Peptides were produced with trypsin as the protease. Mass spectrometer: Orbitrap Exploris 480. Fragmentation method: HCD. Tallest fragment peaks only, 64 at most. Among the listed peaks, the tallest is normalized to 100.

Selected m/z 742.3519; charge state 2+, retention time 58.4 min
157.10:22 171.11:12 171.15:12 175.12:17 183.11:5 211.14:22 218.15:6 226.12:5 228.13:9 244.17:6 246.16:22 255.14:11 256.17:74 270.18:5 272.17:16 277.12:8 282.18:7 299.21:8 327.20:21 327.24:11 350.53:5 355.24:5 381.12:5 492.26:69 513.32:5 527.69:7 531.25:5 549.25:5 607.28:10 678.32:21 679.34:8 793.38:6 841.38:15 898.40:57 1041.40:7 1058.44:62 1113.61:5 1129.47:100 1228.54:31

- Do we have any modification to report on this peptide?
  The answer is yes: carbamidomethylation on C6.

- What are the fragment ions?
  - 157.10: b_2
- 171.11: internal-VA
- 175.12: y_1
- 255.14: y_2-NH3
- 256.17: b_3
- 270.18: internal-VVA
- 272.17: y_2
- 327.20: internal-GVVA
- 355.24: b_4
- 381.12: internal-C[Carbamidomethyl]GY
- 492.26: y_4
- 607.28: y_5
- 678.32: y_6
- 841.38: y_7
- 898.40: y_8
- 1041.40: y_9-NH3
- 1058.44: y_9
- 1129.47: y_10
- 1228.54: y_11

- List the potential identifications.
  * VGVVAC[Carbamidomethyl]GYADGYPR (99%)